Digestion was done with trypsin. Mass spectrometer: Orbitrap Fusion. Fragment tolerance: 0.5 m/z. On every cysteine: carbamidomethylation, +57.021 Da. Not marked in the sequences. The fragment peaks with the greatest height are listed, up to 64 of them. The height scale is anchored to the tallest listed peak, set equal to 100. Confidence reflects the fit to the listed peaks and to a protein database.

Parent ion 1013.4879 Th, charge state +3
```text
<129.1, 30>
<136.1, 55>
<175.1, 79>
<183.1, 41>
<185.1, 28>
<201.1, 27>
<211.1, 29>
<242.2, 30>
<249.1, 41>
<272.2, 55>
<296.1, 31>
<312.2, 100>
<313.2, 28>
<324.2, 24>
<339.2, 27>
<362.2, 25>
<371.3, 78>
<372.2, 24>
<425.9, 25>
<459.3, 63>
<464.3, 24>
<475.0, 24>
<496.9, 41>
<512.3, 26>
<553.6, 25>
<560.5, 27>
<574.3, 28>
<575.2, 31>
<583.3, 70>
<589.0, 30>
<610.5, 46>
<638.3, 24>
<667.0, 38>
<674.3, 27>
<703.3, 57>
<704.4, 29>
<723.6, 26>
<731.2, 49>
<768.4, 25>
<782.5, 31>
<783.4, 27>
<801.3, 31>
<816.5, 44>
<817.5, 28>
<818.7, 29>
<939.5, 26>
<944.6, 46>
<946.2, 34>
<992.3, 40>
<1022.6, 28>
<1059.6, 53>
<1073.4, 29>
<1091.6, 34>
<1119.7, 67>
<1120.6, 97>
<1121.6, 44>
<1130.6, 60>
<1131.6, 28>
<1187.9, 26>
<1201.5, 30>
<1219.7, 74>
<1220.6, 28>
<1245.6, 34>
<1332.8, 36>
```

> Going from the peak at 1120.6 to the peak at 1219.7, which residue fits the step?
A residue mass of 99.1, that of valine (V), matches the observed gap of 99.1.

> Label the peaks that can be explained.
129.1 -> b2 | 136.1 -> immonium Y | 175.1 -> y1 | 312.2 -> y2 | 339.2 -> b4 | 459.3 -> y3 | 574.3 -> y4 | 610.5 -> b12 2+ | 638.3 -> b7 | 667.0 -> b13 2+ | 703.3 -> y5 | 704.4 -> y5 M+1 | 731.2 -> b15 2+ | 801.3 -> y21 3+ | 816.5 -> y6 | 817.5 -> y6 M+1 | 818.7 -> y14 2+ | 944.6 -> y7 | 946.2 -> b19-H2O 2+ | 1059.6 -> y8 | 1120.6 -> b11 | 1121.6 -> b11 M+1 | 1130.6 -> y9 | 1131.6 -> y9 M+1 | 1201.5 -> y21 2+ | 1219.7 -> b12 | 1220.6 -> b12 M+1 | 1245.6 -> y10 | 1332.8 -> b13

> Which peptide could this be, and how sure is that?
GAPLLGEHTDEVLAGLGYDADQIEDFHR (secure, 99%)

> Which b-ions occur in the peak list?
b2, b4, b7, b11, b12, b13 and b15.

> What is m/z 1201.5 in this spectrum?
m/z 1201.5, ion y21 2+, the last 21 residues (HTDEVLAGLGYDADQIEDFHR), charge 2+.

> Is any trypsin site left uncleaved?
No.

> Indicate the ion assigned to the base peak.
Identity of m/z 312.2: y2 - the last 2 residues (HR), charge 1+.